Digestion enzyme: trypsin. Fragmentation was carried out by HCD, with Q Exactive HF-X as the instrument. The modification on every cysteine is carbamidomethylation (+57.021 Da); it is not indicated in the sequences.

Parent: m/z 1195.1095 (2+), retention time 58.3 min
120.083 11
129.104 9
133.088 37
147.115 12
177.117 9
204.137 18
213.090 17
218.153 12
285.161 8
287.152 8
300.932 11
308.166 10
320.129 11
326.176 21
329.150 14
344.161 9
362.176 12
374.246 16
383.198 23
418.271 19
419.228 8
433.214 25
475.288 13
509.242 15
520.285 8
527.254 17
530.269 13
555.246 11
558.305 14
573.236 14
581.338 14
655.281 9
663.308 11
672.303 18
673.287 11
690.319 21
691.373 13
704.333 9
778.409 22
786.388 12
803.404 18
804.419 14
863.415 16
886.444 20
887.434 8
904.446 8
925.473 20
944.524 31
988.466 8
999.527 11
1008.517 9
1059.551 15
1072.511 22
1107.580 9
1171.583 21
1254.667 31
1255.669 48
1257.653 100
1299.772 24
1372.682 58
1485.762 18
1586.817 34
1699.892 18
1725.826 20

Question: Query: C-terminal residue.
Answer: K = lysine.

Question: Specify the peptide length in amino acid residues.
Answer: Its length is 21 residues.

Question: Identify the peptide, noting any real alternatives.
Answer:
- VDNPTYLTIDPTN[Deamidated]SYLYSIAK [confident]

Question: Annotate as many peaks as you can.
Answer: 1257.653 = y11 | 1372.682 = y12 | 1586.817 = y14 | 944.524 = y8 | 326.176 = int IDP | 690.319 = b6 | 886.444 = b8-18 | 418.271 = y4 | 803.404 = b7 | 1699.892 = y15 | 1485.762 = y13 | 672.303 = b6-18 | 213.090 = int DP | 527.254 = b5 | 1059.551 = y9 | 509.242 = b5-18 | 329.150 = b3 | 581.338 = y5 | 362.176 = int PTY | 218.153 = y2 | 147.115 = y1 | 673.287 = b6-17 | 999.527 = b9-18 | 129.104 = y1-18 | 904.446 = b8 | 887.434 = b8-17

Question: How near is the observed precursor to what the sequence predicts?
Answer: The mass error is +12.9 ppm, as the calculated m/z is 1195.0941.

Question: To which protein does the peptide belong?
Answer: 6-phosphogluconolactonase (CNY62_03830, A0A1D2L2R4, Brochothrix thermosphacta), residues 40 to 60; it is shared, with other genes numbering 1.

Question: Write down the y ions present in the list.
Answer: y1, y2, y4, y5, y8, y9, y11, y12, y13, y14 and y15.